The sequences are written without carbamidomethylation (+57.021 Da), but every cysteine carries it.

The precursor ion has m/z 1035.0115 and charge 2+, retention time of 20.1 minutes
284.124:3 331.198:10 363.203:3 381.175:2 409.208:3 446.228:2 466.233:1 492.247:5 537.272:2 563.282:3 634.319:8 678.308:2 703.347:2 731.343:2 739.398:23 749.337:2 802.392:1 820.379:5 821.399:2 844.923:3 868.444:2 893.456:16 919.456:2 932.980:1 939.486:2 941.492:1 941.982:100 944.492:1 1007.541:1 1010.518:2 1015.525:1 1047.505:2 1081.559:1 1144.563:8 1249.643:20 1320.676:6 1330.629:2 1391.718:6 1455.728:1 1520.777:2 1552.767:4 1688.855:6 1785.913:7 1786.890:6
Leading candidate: DAPPPAEAAPAAAAEPPVDPSK (prob. 99%)
Share of listed intensity explained: 85%; Source protein: Lipoprotein (MXAN_1539, Q1DC33); Location: 36-57; Species: Myxococcus xanthus; Precursor neutral mass: 2068.008 Da; Stretches of unproven order: D1-A2, P5-A6, P10-A11, P16-V18, P20-K22
What each peak is:
284.124 3 b3
331.198 10 y3
363.203 3 internal APPP
381.175 2 b4
409.208 3 internal PPVD
446.228 2 y4
466.233 1 internal PPAEA
492.247 5 internal PPPAE
537.272 2 unknown
563.282 3 internal PPPAEA
634.319 8 unknown
678.308 2 b7
703.347 2 unknown
731.343 2 b8-H2O
739.398 23 y7
749.337 2 b8
802.392 1 unknown
820.379 5 b9
821.399 2 unknown
844.923 3 y18 2+
868.444 2 y8
893.456 16 y19 2+
919.456 2 unknown
932.980 1 y20-H2O 2+
939.486 2 y9
941.492 1 unknown
941.982 100 y20 2+
944.492 1 unknown
1007.541 1 unknown
1010.518 2 y10
1015.525 1 unknown
1047.505 2 unknown
1081.559 1 y11
1144.563 8 unknown
1249.643 20 y13
1320.676 6 y14
1330.629 2 b15
1391.718 6 y15
1455.728 1 unknown
1520.777 2 y16
1552.767 4 unknown
1688.855 6 y18
1785.913 7 y19
1786.890 6 unknown

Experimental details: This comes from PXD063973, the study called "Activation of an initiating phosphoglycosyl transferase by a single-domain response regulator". The sample was taken from Myxococcus xanthus DK 1622. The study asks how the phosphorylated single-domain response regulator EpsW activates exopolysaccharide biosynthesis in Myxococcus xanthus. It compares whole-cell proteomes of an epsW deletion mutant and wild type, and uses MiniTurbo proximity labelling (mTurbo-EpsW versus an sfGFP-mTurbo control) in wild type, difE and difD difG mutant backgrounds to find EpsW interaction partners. Recorded for this sample: strain: DK1622 background; material: cells. Proteins were proteolysed with trypsin. These are HCD spectra acquired on Orbitrap Exploris 480.